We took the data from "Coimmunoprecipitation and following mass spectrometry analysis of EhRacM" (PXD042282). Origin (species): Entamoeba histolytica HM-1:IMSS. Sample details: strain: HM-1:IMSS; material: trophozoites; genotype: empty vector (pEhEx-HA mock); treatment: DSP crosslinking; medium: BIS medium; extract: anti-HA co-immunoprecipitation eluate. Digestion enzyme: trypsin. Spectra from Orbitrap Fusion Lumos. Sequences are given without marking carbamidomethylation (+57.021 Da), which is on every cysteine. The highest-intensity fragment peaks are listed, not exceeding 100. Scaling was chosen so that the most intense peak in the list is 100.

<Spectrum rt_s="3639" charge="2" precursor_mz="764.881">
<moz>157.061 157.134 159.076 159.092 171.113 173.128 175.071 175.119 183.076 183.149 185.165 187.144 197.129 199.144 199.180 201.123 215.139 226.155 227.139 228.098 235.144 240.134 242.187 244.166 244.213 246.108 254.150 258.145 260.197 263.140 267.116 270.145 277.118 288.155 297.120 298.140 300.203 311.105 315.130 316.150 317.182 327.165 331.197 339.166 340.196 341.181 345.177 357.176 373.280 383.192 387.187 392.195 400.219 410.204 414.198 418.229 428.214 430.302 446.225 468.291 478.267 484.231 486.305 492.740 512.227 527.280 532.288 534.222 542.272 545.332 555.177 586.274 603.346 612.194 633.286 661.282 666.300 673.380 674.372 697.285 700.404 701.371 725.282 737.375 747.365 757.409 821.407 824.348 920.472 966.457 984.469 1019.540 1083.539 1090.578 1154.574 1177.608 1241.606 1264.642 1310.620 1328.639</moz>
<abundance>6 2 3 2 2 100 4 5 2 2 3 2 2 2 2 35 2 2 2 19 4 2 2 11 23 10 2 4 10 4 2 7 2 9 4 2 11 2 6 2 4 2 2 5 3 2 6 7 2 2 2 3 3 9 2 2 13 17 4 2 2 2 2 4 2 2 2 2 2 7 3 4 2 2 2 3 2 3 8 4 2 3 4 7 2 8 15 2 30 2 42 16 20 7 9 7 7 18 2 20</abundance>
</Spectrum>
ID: SISSAVYM[Oxidation]EDGILK
Probability: 99%
Calculated mass: 1527.7491 Da; Bond coverage: 11 of 13; Protein match: Calcium-transporting ATPase (EHI_030830, C4M1F1); Species: Entamoeba histolytica; Precursor neutral mass: 1527.747 Da
Identified fragments:
157.061: internal SS-H2O
159.076: internal SA
171.113: internal AV
173.128: a2
175.071: internal SS
201.123: b2
228.098: internal SSA-H2O
235.144: internal VY-CO
240.134: internal SAV-H2O
242.187: y2-H2O
246.108: internal SSA
258.145: internal SAV
260.197: y2
263.140: internal VY
270.145: b3-H2O
288.155: b3
311.105: internal YM[Oxidation]
345.177: internal SSAV
357.176: b4-H2O
373.280: y3
418.229: a5
428.214: b5-H2O
430.302: y4
446.225: b5
484.231: y8-NH3 2+
492.740: y8 2+
527.280: b6-H2O
542.272: y9 2+
545.332: y5
555.177: internal YM[Oxidation]ED
674.372: y6
757.409: y7-CH4SO
821.407: y7
920.472: y8-CH4SO
966.457: y8-H2O
984.469: y8
1019.540: y9-CH4SO
1083.539: y9
1090.578: y10-CH4SO
1154.574: y10
1177.608: y11-CH4SO
1241.606: y11
1264.642: y12-CH4SO
1310.620: y12-H2O
1328.639: y12